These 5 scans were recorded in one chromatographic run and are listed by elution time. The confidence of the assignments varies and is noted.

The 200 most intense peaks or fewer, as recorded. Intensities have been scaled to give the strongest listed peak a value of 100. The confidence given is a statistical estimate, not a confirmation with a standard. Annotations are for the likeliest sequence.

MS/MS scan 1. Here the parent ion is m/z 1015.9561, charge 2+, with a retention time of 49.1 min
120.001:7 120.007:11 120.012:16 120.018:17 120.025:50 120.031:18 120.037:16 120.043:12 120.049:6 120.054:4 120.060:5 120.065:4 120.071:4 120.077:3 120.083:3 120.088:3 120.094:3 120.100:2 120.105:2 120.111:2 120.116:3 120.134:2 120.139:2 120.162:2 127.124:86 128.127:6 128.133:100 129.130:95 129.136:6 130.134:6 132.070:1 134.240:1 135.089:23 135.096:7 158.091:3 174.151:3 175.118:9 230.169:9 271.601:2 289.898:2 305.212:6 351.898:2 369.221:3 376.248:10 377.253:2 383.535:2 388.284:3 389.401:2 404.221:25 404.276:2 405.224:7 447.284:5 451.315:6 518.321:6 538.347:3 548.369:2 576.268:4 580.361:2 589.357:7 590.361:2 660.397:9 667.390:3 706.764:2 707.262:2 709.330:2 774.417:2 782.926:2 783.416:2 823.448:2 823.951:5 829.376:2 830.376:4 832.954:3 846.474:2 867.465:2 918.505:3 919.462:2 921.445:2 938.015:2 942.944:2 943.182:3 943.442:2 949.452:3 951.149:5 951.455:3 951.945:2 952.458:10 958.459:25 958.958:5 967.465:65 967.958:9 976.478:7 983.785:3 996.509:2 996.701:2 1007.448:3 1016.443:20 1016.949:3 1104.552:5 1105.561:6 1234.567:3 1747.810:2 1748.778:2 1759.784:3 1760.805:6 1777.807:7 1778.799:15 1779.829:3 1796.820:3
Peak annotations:
ion	m/z
y1 +R	175.118
y4 +GTA	404.221
y6 +GN[+0.9840]	576.268
b1 +[+304.2071]-A	376.248
b2 +A	447.284
b3 +A	518.321
b4 +A	589.357
b5 +A	660.397
b6 +W	846.474
b8 +EE	1104.552
y1-17	158.091
y9-98	829.376
cleaved tag	305.212
reporter	127.124
reporter	128.127
reporter	128.133
reporter	129.130
reporter	129.136
reporter	130.134
b1 isotope	377.253
y4 isotope	405.224
b4 isotope	590.361
b8 isotope	1105.561
Call: [+304.2071]-AAAAAWEEPS[+79.9663]SGN[+0.9840]GTAR
Chance of being right: 0.80
Could also be: n/a

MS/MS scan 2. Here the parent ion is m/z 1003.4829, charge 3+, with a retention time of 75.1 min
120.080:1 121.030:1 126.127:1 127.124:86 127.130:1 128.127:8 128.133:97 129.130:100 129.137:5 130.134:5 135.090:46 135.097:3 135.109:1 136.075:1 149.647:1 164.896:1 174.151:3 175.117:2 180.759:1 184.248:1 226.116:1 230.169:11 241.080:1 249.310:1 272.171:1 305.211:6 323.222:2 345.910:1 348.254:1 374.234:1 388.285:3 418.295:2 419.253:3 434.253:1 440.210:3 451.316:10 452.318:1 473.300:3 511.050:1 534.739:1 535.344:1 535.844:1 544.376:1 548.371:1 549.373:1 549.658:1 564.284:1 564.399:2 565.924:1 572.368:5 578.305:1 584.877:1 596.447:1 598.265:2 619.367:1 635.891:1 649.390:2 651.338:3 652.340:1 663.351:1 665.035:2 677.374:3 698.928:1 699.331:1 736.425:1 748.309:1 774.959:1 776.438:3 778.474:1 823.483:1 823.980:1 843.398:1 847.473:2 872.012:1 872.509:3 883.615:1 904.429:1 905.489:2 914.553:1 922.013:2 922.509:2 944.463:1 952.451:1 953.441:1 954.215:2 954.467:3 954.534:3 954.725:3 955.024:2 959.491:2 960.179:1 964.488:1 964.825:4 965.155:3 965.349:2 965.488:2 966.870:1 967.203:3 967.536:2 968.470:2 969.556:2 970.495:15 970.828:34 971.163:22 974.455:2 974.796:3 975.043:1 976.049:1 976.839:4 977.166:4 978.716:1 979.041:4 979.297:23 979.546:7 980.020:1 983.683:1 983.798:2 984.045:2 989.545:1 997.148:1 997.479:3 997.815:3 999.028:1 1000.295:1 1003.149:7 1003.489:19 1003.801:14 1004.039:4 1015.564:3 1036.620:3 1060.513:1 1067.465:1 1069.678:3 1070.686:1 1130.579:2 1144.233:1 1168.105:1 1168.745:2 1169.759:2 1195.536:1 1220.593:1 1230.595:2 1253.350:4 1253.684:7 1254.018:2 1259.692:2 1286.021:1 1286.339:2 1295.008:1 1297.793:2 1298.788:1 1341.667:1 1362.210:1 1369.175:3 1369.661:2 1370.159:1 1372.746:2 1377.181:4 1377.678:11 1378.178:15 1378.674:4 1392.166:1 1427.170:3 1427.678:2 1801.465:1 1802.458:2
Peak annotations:
ion	m/z
y1 +K[+304.2071]	451.316
y2 +K[+304.2071]	883.615
y4 +GE	1069.678
y4^2	535.344
y5 +V	1168.745
y5^2	584.877
y6 +E	1297.793
y6^2	649.390
y7^2 +V	698.928
y11^2	922.013
b1 +[+304.2071]-N	419.253
b3-98	651.338
b5-98	952.451
b6-98	1067.465
b7-98	1195.536
parent-98^3	970.495
parent-18^3	997.148
parent-17^3	997.479
parent^3	1003.149
internal GEK[+304.2071]	619.367
imm Y	136.075
cleaved tag	305.211
reporter	126.127
reporter	127.124
reporter	127.130
reporter	128.127
reporter	128.133
reporter	129.130
reporter	129.137
reporter	130.134
y1 isotope	452.318
y4^2 isotope	535.844
b3-98 isotope	652.340
y11^2 isotope	922.509
parent-98^3 isotope	970.828
parent-98^3 2nd isotope	971.163
parent-17^3 isotope	997.815
parent^3 isotope	1003.489
y4 isotope	1070.686
y6 isotope	1298.788
Call: [+304.2071]-NYS[+79.9663]WDDQC[+57.0215]SAVEVGEK[+304.2071]K[+304.2071] picked at isotope +1
Chance of being right: 0.90
Could also be: n/a
Formula: C109[13C]21H203N26[15N]6O44PS; Explained intensity: 57%; Bonds covered: 8 of 16; Stretches of unproven order: Y2-D6, Q7-A10, G14-E15

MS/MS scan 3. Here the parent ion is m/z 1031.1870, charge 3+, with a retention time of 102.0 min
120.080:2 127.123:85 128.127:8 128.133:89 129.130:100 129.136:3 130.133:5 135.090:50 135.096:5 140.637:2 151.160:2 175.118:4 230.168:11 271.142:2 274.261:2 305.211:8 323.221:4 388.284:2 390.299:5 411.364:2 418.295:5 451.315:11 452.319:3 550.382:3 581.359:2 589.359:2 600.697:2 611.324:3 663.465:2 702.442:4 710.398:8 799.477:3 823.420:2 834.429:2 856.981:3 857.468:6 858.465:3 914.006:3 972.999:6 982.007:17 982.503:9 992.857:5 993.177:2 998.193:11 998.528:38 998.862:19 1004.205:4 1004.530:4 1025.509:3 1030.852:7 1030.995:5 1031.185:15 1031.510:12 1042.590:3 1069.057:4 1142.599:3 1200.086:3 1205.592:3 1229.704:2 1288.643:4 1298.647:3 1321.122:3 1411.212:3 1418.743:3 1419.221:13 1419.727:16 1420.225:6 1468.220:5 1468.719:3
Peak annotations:
ion	m/z
y1 +K[+304.2071]	451.315
y2 +V	550.382
y3 +L	663.465
y8^2	799.477
y9^2 +D	856.981
b1 +[+304.2071]-I	418.295
b2 +Y	581.359
b3 +E	710.398
b4 +F	857.468
b16^2	1321.122
y13-98^2	1069.057
y14-98^2	1142.599
y16-98^2	1288.643
a1	390.299
parent-98^3	998.528
parent-17^3	1025.509
parent^3	1031.185
imm F	120.080
cleaved tag	305.211
reporter	127.123
reporter	128.127
reporter	128.133
reporter	129.130
reporter	129.136
reporter	130.133
y1 isotope	452.319
b4 isotope	858.465
parent-98^3 isotope	998.862
parent^3 isotope	1031.510
Call: [+304.2071]-IYEFPET[+79.9663]DDEEEN[+0.9840]K[+304.2071]LVK[+304.2071]
Chance of being right: 0.55
Could also be: [+304.2071]-IYEFPET[+79.9663]DDEEENK[+304.2071]LVK[+304.2071] picked at isotope +1, probability 0.35

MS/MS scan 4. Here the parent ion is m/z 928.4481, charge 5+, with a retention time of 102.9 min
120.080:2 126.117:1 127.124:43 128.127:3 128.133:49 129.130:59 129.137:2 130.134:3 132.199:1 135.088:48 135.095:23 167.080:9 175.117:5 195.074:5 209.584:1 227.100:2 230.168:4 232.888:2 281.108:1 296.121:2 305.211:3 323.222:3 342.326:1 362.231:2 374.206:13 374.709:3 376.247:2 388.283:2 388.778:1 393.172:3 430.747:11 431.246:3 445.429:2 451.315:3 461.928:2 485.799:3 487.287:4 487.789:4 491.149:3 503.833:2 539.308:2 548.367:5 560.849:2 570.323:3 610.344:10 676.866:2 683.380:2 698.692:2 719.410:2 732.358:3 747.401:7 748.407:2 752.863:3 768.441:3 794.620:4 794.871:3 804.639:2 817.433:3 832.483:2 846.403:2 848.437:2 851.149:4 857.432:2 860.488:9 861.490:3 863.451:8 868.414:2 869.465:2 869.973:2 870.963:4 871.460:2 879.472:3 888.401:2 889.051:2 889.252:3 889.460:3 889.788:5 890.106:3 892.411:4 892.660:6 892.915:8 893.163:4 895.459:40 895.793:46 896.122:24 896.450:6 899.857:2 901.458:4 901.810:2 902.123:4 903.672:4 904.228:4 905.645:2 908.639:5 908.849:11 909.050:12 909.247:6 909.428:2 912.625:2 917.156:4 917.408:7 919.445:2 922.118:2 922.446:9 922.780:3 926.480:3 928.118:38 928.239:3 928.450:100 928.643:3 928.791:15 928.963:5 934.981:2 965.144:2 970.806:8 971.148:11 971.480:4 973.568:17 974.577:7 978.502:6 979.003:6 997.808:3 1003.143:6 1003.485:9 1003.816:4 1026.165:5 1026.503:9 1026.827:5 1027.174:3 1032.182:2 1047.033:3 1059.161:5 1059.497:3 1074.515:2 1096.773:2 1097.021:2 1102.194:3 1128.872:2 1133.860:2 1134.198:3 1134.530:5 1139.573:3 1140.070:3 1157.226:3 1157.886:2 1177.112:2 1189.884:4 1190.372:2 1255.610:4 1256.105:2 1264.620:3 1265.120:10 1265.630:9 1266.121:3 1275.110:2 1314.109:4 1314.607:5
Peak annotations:
ion	m/z
y1 +R	175.117
y5^2	485.799
y13^2	870.963
y14^2 +Q	934.981
y15^2 +S	978.502
y16^2 +H	1047.033
y18^2 +GQ	1139.573
y24^3	970.806
b2 +[+304.2071]-SF	539.308
b3 +A	610.344
b4 +H	747.401
b4^2	374.206
b5 +L	860.488
b5^2	430.747
b6 +L	973.568
b6^2	487.287
b10^2	732.358
y14-17^2	926.480
b8-98^2	570.323
a4	719.410
parent-98^5	908.639
parent^5	928.239
internal PS[+79.9663]PE	491.149
imm F	120.080
cleaved tag	305.211
reporter	126.117
reporter	127.124
reporter	128.127
reporter	128.133
reporter	129.130
reporter	129.137
reporter	130.134
b4^2 isotope	374.709
b5^2 isotope	431.246
b6^2 isotope	487.789
b4 isotope	748.407
b5 isotope	861.490
y13^2 isotope	871.460
y24^3 isotope	971.148
y24^3 2nd isotope	971.480
b6 isotope	974.577
y15^2 isotope	979.003
y18^2 isotope	1140.070
Call: [+304.2071]-SFAHLLPS[+79.9663]PEPS[+79.9663]PEGSYVGQHSQGLGGHYADSYLK[+304.2071]R picked at isotope +1
Chance of being right: 0.60
Could also be: [+304.2071]-SFAHLLPS[+79.9663]PEPSPEGS[+79.9663]YVGQHSQGLGGHYADSYLK[+304.2071]R picked at isotope +1, probability 0.20; [+304.2071]-SFAHLLPS[+79.9663]PEPSPEGSY[+79.9663]VGQHSQGLGGHYADSYLK[+304.2071]R picked at isotope +1, probability 0.05

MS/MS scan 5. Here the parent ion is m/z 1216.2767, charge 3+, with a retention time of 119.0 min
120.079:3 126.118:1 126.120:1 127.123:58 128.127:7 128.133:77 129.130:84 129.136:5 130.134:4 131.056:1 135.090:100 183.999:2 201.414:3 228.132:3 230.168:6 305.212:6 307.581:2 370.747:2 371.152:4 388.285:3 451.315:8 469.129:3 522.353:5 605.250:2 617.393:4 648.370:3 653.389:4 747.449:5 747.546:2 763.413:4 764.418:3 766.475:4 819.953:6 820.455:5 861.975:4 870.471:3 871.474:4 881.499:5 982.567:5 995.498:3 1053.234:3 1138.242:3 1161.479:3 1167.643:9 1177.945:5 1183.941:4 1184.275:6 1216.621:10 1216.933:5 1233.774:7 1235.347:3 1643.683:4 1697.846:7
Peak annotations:
ion	m/z
y1 +K[+304.2071]	451.315
y2 +A	522.353
y3 +M	653.389
y4 +L	766.475
y5 +D	881.499
b6^2	648.370
b8^2 +TE	763.413
b9^2 +L	819.953
b10^2 +T	870.471
cleaved tag	305.212
reporter	126.118
reporter	126.120
reporter	127.123
reporter	128.127
reporter	128.133
reporter	129.130
reporter	129.136
reporter	130.134
b9^2 isotope	820.455
Call: [+304.2071]-K[+304.2071]QEDSVTELTVEDS[+79.9663]GESLEDLMAK[+304.2071] picked at isotope +1
Chance of being right: 0.45
Could also be: [+304.2071]-K[+304.2071]QEDSVTELTVEDSGES[+79.9663]LEDLMAK[+304.2071] picked at isotope +1, probability 0.45

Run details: The study's record names Homo sapiens and Bos taurus. Tryptic digests labelled with TMTpro, quenched/treated with Tris, hydroxylamine or methylamine (or methanol, ammonium hydroxide for protein mix, 3 h); channels pooled and phosphopeptides enriched with magnetic Zr IMAC beads; LC-MS/MS on Orbitrap Ascend. Experimental condition: strain: Expi293; material: cell line tryptic peptides; treatment: pooled quench conditions; extract: phosphopeptide enriched (Zr IMAC); pooled channels: Tris, hydroxylamine, methylamine quench. The protease used was trypsin. Data were collected with HCD fragmentation on Orbitrap Ascend.